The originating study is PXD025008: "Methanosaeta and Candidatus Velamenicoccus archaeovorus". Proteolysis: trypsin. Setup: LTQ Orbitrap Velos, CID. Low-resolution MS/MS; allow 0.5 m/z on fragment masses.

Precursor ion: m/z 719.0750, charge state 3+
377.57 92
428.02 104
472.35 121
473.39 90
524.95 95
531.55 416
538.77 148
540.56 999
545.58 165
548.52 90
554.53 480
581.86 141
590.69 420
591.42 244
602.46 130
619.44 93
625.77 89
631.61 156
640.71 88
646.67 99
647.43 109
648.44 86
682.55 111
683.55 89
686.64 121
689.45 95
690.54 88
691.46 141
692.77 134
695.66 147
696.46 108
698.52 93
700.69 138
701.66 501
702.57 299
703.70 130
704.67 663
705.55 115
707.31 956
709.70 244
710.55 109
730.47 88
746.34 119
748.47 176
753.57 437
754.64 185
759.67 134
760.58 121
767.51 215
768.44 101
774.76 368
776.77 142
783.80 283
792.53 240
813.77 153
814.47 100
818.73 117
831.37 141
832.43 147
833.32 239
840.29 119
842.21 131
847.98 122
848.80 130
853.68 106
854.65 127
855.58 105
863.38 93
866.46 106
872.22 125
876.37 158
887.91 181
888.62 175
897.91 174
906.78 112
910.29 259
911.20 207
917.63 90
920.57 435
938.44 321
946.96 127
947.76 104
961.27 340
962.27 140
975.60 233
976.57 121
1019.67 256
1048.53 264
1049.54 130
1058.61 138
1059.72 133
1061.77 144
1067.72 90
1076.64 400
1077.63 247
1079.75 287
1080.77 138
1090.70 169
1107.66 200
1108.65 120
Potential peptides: {"VYVDIGTQVTPQTPVVLAVR": "99%"}
PTMs: none; Chemical formula: C98H163N25O29; Theoretical neutral mass: 2154.2049 Da; Matched intensity: 25%; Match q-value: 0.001; Measured neutral mass: 2154.203 Da
Labelled peaks:
y_7 753.57
y_8 854.65
y_10 1079.75
y_10^2 540.56
y_11^2 590.69
y_13^2 704.67
y_16^2 840.29
b_6 647.43
b_7 748.47
b_9 975.60
b_10 1076.64
b_7-18 730.47
y_7 iso1 754.64
b_9 iso1 976.57
b_10 iso1 1077.63
y_10 iso1 1080.77